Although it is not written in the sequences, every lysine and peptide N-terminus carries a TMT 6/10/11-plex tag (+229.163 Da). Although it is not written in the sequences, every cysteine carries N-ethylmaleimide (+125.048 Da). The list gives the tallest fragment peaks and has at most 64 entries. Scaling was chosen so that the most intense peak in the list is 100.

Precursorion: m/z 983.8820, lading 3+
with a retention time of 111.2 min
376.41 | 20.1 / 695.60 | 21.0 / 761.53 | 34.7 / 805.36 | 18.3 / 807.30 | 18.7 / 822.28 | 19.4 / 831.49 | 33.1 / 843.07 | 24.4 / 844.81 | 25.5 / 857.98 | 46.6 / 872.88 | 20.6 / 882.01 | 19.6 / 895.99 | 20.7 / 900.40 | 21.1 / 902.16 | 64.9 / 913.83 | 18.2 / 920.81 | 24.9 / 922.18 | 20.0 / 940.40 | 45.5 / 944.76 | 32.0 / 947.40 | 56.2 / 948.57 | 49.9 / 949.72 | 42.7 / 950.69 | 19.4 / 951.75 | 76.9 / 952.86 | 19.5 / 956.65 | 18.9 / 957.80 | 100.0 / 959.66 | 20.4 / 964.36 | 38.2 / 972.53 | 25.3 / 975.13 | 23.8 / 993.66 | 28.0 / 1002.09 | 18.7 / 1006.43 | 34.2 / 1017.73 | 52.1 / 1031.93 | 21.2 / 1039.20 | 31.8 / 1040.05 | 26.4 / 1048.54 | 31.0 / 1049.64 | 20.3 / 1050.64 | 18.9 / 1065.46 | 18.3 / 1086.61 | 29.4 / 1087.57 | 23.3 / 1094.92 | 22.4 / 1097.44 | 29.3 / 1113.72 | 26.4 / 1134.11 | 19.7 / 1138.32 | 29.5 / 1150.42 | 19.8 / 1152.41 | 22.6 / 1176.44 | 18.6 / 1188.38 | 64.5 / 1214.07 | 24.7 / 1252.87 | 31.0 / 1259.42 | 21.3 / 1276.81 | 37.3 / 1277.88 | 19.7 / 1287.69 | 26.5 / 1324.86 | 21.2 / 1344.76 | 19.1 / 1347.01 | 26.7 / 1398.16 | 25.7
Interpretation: KGDILQIMSQDDVTWWQAK (very strong)
PTMs: only the fixed ones | Chemical formula: C125[13C]12H216N29[15N]3O37S | Calculated mass: 2948.6038 Da | Bond coverage: 8 of 18 | Protein match: MAGUK p55 subfamily member 7 (Mpp7, Q8BVD5) | Position in protein: 258-276 | Organism: Mus musculus | Observed mass: 2948.624 Da
Peak annotations: 376.41 [y1], 761.53 [y4], 844.81 [b11^2+], 902.16 [b12^2+], 947.40 [y5], 951.75 [b13^2+], 1002.09 [b14^2+], 1048.54 [y6], 1049.64 [y6 isotope], 1094.92 [b15^2+], 1113.72 [b6], 1188.38 [b16^2+], 1287.69 [b18^2+]

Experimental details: Sample source (organism): Mus musculus. Digest: trypsin. Acquisition details: instrument LTQ Orbitrap Velos, fragmentation CID. Low-resolution MS/MS; allow 0.5 m/z on fragment masses.